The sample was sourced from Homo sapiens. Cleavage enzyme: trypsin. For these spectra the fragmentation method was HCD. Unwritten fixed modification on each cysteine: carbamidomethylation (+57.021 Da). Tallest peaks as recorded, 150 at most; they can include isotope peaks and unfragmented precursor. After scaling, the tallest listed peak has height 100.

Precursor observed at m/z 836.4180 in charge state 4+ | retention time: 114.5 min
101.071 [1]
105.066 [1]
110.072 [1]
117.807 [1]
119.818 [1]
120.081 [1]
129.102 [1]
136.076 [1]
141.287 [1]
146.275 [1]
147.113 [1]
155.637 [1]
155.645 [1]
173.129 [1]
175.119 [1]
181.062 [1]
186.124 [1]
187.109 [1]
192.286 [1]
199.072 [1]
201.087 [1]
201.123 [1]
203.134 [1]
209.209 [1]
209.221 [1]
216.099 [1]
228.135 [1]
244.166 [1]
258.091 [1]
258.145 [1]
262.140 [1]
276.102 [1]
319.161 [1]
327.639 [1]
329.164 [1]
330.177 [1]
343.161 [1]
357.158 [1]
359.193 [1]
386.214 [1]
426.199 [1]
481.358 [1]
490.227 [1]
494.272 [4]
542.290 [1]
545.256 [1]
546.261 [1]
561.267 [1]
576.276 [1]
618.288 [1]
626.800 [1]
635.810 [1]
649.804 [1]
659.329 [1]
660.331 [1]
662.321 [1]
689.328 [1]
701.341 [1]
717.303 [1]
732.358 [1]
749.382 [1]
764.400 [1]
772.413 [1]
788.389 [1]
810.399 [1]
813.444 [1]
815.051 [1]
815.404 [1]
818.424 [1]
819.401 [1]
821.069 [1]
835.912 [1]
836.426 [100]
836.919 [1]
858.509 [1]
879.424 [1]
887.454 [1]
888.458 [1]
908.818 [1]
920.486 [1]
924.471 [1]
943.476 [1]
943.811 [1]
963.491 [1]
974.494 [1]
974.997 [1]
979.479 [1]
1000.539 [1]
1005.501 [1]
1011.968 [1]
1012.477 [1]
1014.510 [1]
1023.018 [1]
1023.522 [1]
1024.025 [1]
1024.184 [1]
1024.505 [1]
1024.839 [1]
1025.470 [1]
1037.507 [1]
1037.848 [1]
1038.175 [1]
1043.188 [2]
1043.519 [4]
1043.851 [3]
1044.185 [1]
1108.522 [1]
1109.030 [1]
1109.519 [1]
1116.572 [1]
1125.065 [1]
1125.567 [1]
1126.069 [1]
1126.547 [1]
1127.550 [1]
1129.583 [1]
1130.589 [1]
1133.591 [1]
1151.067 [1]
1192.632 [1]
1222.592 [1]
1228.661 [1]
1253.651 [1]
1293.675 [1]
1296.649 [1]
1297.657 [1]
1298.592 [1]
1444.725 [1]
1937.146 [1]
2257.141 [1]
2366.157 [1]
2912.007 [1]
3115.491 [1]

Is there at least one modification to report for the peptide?
No, nothing to report.

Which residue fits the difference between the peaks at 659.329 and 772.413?
The separation is 113.084, consistent with leucine or isoleucine (L/I) at residue mass 113.084.

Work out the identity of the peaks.
  175.119 y1
  386.214 y3
  659.329 y5
  772.413 y6
  1014.510 y8
  819.401 y14 2+
  974.494 y17 2+
  1023.018 y18 2+
  1125.065 y20 2+
  1024.184 y27 3+
  1043.188 y28 3+
  216.099 b2
  979.479 b9
  576.276 b11 2+
  1298.592 b12
  649.804 b12 2+
  701.341 b20 3+
  1108.522 b21 2+
  815.051 b23 3+
  810.399 y14-H2O 2+
  1116.572 y20-NH3 2+
  199.072 b2-NH3
  689.328 b13-H2O 2+
  343.161 int DNL
  101.071 imm Q
  110.072 imm H
  120.081 imm F
  660.331 y5 M+1
  974.997 y17 2+ M+1
  1023.522 y18 2+ M+1
  1024.025 y18 2+ M+2
  1043.519 y28 3+ M+1
  1043.851 y28 3+ M+2
  1044.185 y28 3+ M+3
  1109.030 b21 2+ M+1
  1125.567 y20 2+ M+1
  1126.069 y20 2+ M+2

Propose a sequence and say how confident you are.
SQGGWGHRLDGFPPGRPSPDNLNQICLPNR (confidence 0.99)

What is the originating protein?
Extracellular matrix protein 1 (ECM1, Q16610), residues 156 to 185.

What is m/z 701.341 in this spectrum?
The ion b20 3+ gives the peak at m/z 701.341; it corresponds to the first 20 residues (SQGGWGHRLDGFPPGRPSPD), charge 3+.

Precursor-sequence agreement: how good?
Since the calculated m/z is 836.4129, the error works out to +6.1 ppm.

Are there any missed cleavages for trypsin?
After R8; 1 in total.